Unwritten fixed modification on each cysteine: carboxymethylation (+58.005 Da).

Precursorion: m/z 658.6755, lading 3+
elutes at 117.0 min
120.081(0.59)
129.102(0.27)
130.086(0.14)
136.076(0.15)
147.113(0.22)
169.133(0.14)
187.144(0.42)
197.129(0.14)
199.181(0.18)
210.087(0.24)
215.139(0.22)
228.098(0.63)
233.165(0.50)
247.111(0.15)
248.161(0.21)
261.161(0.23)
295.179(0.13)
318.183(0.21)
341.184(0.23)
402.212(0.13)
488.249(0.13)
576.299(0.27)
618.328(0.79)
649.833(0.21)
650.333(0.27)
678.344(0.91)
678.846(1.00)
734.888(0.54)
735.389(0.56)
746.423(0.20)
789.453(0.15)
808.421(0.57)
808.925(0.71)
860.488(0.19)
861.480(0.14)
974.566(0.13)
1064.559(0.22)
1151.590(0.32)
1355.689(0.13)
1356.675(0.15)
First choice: GSTIFLGFSGNFKPSWTK
Chance of being right: 99%
Molecular formula: C94H136N22O25 | Theoretical neutral mass: 1973.0047 Da | Intensity explained: 85% | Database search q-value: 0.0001 | Protein's organism: Homo sapiens | Precursor neutral mass: 1973.005 Da
Matched peaks: 120.081 -> Imm-F | 129.102 -> y1-H2O | 130.086 -> y1-NH3 | 147.113 -> y1 | 187.144 -> int(TI-CO) | 197.129 -> int(TI-H2O) | 215.139 -> int(TI) | 228.098 -> b3-H2O | 233.165 -> int(IF-CO) | 248.161 -> y2 | 261.161 -> int(IF) | 318.183 -> int(FLG) | 341.184 -> b4-H2O | 488.249 -> b5-H2O | 576.299 -> y10 2+ | 618.328 -> y5 | 649.833 -> y11 2+ | 650.333 -> y11 2+ iso1 | 678.344 -> y12 2+ | 678.846 -> y12 2+ iso1 | 734.888 -> y13 2+ | 735.389 -> y13 2+ iso1 | 746.423 -> y6 | 808.421 -> y14 2+ | 808.925 -> y14 2+ iso1 | 1064.559 -> y9 | 1151.590 -> y10 | 1355.689 -> y12

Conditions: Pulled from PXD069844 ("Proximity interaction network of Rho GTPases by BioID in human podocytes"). The analysed material came from Homo sapiens. Conditions of this sample: material: immortalized podocytes, streptavidin pulldown; treatment: BioID bait Rac1; genotype: nucleotide-free mutant. Digested with trypsin. Acquired on Orbitrap Fusion.